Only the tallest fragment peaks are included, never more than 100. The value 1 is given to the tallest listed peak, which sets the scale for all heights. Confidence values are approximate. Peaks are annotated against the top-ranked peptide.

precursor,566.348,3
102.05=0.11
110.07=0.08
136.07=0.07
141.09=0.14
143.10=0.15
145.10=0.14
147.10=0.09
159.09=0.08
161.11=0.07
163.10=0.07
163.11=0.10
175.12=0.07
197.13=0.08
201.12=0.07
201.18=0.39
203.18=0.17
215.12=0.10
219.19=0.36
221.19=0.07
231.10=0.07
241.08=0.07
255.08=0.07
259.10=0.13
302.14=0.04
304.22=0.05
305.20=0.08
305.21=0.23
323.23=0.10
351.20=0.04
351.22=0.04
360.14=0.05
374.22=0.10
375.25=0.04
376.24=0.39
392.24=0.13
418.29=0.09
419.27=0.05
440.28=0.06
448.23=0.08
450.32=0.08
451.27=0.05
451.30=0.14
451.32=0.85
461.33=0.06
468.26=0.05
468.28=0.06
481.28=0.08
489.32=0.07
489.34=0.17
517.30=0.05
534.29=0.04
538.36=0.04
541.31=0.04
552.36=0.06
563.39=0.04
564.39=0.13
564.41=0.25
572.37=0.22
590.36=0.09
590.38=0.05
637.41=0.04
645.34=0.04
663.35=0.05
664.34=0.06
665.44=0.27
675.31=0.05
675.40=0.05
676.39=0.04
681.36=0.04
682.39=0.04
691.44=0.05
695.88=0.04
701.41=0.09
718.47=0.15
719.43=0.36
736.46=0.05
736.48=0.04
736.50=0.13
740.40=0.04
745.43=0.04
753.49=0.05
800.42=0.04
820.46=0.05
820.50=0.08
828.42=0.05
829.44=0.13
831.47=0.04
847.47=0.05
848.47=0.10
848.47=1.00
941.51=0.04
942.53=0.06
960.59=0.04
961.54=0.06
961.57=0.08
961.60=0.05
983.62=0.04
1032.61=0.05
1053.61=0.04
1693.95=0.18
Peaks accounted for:
ion	m/z
y1	451.32
y2	564.41
y3	665.44
y4	736.48
b1	376.24
b2	489.34
b3	590.38
b4	719.43
b5	848.47
b6	961.54
y4-H2O	718.47
y6-H2O	960.59
y6-NH3	961.57
b3-H2O	572.37
b4-H2O	701.41
a2	461.33
int TEE	360.14
Putative peptide: [+304.2054]-ALTEEIATLK[+304.2054], probability 99%
PTMs: an iTRAQ 8-plex tag on the N-terminus and an iTRAQ 8-plex tag on K10; Molecular formula: C62[13C]14H133N17[15N]2O23; Backbone bonds with an ion: 9 of 9; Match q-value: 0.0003

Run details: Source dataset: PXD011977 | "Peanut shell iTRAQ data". The specimen is from Arachis hypogaea. Conditions of this sample: run type: fraction series; material: shell; extract: high-pH reversed-phase peptide fraction; itraq channels: mixed treatment conditions. Digestion: trypsin. Instrument: TripleTOF 5600.